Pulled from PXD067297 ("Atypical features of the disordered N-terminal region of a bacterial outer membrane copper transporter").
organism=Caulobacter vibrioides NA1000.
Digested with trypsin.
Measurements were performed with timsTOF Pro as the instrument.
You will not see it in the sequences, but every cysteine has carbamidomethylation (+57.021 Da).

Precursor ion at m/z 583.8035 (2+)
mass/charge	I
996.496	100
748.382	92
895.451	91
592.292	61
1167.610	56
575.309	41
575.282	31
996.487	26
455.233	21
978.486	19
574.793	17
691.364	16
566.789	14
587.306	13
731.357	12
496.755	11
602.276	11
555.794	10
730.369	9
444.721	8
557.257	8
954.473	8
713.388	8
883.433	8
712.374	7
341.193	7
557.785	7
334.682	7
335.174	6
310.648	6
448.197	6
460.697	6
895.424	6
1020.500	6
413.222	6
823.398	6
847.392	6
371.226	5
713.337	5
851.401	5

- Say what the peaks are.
  996.50 = y9, 748.38 = y7, 895.45 = y8, 592.29 = y5, 575.31 = b6, 455.23 = y4, 978.49 = y9-H2O, 574.79 = p-H2O 2+, 691.36 = y6, 731.36 = y7-NH3, 883.43 = b9, 712.37 = b7, 341.19 = y3, 1020.50 = b10

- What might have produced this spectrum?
  GLTFGVHNGHK
Assignment confidence: 99%

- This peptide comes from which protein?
  Small ribosomal subunit protein uS19 (rpsS, B8H4D8), residues 46 to 56.

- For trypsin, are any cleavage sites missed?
  No missed cleavages.

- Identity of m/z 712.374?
  The peak at m/z 712.374 belongs to b7, i.e. the first 7 residues (GLTFGVH), charge 1+.